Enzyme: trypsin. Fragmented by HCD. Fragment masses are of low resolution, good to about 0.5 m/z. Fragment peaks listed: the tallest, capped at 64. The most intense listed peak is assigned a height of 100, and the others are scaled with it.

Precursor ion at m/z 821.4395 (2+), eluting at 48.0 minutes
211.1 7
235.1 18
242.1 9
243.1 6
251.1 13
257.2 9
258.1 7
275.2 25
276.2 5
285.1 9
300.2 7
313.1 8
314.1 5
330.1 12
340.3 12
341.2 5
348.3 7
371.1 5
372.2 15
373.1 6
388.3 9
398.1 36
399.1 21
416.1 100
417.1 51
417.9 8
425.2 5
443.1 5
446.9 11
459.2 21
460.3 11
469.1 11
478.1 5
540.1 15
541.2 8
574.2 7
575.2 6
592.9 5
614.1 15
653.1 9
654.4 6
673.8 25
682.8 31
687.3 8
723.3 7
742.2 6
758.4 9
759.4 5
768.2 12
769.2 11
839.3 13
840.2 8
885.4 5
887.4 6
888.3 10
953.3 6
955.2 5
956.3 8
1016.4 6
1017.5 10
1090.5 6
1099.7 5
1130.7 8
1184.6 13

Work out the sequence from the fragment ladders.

The precursor appears at m/z 821.4395 with charge 2+; its neutral mass is 1640.864 Da.

Starting from water plus a proton (19.018), the y series reads from the C-terminus:
y2 275.2: +256.2 = maybe K/Q + K/Q
y3 388.3: +113.1 = L/I
y4 459.2: +70.9 = A
y5 574.2: +115.0 = D
y6 687.3: +113.1 = L/I
y7 758.4: +71.1 = A
y8 887.4: +129.0 = E
y9 1016.4: +129.0 = E
Between the last y ion and the whole peptide (MH+): 625.5 = a gap, not read here

From the N-terminus, the b series, with one proton (1.007) as its origin:
b? 416.1: +415.1 = a gap, not read here
b? 955.2: +539.1 = a gap, not read here

Between the cleavages of b 416.1 and y 1016.4, by the precursor mass: 210.4 = possibly L/I + P

From these steps alone: <415.1><210.4>EEALDAL<256.2>. Each L may be isoleucine.

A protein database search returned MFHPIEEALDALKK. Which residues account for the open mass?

- MFH: calculated 415.168, observed 415.1
- PI: calculated 210.137, observed 210.4
- KK: calculated 256.190, observed 256.2
Whole peptide: calculated 1640.860 Da, measured 1640.864.

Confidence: 0.99
Explained peaks:
275.2  y2
388.3  y3
459.2  y4
574.2  y5
687.3  y6
758.4  y7
887.4  y8
1016.4  y9
614.1  y11^2
682.8  y12^2
416.1  b3
955.2  b8
257.2  y2-H2O
398.1  b3-H2O
251.1  a2
759.4  y7 isotope